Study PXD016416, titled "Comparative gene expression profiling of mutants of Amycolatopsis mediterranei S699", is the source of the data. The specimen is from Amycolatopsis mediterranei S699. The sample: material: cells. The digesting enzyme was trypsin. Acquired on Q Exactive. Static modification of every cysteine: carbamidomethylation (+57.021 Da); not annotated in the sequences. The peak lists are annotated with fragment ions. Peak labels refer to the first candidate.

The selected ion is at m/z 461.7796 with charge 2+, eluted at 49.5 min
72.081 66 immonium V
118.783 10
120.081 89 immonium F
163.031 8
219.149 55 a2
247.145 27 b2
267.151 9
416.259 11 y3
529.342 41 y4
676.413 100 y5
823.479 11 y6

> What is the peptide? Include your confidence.
VFFLQLR (0.99)

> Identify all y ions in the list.
y3, y4, y5 and y6.

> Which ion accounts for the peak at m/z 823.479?
mz=823.479; ion=y6; description=the last 6 residues (FFLQLR), charge 1+